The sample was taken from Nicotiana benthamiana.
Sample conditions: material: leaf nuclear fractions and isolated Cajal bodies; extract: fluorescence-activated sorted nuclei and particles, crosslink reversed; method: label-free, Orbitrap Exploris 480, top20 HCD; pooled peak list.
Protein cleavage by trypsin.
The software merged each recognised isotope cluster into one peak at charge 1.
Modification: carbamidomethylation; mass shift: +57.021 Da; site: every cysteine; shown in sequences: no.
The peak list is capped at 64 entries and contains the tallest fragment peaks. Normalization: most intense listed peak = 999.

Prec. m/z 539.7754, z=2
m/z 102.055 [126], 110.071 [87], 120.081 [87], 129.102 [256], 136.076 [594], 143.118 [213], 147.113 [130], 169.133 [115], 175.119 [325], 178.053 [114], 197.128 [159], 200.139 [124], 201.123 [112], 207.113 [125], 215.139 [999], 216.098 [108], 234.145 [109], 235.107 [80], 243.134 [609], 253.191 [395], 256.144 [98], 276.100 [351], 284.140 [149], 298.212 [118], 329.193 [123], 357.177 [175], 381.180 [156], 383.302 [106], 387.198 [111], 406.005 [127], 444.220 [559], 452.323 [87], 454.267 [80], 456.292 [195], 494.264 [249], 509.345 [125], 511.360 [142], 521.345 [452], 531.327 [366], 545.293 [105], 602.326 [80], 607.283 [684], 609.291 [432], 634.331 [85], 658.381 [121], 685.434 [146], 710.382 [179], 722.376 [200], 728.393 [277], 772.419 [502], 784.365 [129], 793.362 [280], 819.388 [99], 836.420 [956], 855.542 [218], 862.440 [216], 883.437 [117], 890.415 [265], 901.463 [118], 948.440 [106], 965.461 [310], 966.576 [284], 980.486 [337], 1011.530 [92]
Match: LENLDLM[+15.9949]SK, 99%
Modifications: oxidation on M7
Elemental formula: C45H79N11O17S
Calculated mass: 1077.5376 Da
Mass error: -1.3 ppm
Share of listed intensity explained: 38%
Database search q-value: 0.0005
Assignments:
  215.14 a2
  836.42 y7
  243.13 b2
  772.42 y7-CH4SO
  609.29 y5
  965.46 y8
  129.10 y1-H2O
  494.26 y4
  722.38 y6
  357.18 b3
  381.18 y3
  147.11 y1
  102.06 immonium E
  658.38 y6-CH4SO
  901.46 y8-CH4SO
  234.15 y2
  948.44 y8-NH3
  545.29 y5-CH4SO
  819.39 y7-NH3